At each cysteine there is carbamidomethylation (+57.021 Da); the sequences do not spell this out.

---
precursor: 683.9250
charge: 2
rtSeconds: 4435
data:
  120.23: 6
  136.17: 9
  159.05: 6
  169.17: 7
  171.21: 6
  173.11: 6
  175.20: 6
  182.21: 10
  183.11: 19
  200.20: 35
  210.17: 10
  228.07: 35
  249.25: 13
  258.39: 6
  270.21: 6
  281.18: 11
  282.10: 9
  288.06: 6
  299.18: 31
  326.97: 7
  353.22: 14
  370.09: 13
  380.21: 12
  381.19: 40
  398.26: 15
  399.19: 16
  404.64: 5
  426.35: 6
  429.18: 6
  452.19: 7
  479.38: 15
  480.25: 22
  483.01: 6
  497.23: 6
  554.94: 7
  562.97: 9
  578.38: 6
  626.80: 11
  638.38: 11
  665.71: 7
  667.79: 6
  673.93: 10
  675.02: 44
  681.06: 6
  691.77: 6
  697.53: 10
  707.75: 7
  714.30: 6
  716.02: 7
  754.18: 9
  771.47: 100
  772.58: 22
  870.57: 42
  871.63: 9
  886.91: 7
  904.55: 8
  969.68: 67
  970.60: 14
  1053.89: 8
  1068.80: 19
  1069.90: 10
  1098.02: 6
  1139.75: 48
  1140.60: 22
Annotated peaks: [(175.20, "y1"), (771.47, "y7"), (870.57, "y8"), (969.68, "y9"), (1068.80, "y10"), (1139.75, "y11"), (228.07, "b2"), (299.18, "b3"), (398.26, "b4"), (497.23, "b5"), (210.17, "b2-18"), (281.18, "b3-18"), (380.21, "b4-18"), (381.19, "b4-17"), (479.38, "b5-18"), (480.25, "b5-17"), (578.38, "b6-18"), (200.20, "a2"), (675.02, "parent-18^2"), (772.58, "y7+i"), (871.63, "y8+i"), (970.60, "y9+i"), (1069.90, "y10+i"), (1140.60, "y11+i")]
Best candidate: QVAVVVPTTLLAR [99%]
Molecular formula: C62H111N17O17 | Precursor error: +0.8 ppm | Cleavages seen: 6 of 12 | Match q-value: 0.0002 | Source protein: Transcription-repair-coupling factor (mfd, A0AAX3WE50) | Species: Methylorubrum extorquens | Order not fixed by the main ion series: Q1-V2, P7-A12

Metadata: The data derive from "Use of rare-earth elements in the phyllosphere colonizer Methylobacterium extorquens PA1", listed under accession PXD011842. Taxon: Methylorubrum extorquens PA1. The sample: strain: PA1; material: bacterial cells. The sample was digested using trypsin. Spectra were acquired by HCD fragmentation; the instrument was Orbitrap Fusion. Fragment tolerance: 0.5 m/z.